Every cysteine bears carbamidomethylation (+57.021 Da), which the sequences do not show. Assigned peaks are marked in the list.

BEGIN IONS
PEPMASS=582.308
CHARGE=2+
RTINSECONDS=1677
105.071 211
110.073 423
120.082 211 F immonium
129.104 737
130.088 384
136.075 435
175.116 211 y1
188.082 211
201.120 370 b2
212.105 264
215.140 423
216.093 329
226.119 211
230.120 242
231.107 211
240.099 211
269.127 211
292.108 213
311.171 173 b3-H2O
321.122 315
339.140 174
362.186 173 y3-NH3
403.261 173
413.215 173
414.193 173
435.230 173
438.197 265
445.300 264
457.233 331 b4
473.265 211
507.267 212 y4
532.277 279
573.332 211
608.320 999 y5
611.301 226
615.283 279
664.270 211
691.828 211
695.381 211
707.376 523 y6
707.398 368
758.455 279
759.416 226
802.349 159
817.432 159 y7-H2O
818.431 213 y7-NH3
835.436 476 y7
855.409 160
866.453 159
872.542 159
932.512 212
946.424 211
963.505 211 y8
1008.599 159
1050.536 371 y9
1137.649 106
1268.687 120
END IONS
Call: LSQQVTQFGR
Assignment confidence: 99%
Not ruled out: -
Formula: C50H82N16O16
Explained intensity: 30%
Bonds covered: 7 of 9
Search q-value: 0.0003
Source protein: Nesprin-1 (Syne1, Q6ZWR6)
Protein's organism: Mus musculus
Order not shown by the fragments: Q7-G9

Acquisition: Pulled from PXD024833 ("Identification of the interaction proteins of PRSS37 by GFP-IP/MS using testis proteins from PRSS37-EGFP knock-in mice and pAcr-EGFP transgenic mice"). Sample origin: Mus musculus. Sample conditions: material: testis; genotype: pAcr-EGFP transgenic; extract: anti-GFP immunoprecipitation. Enzymatic digestion was performed using trypsin. The instrument used was TripleTOF 5600.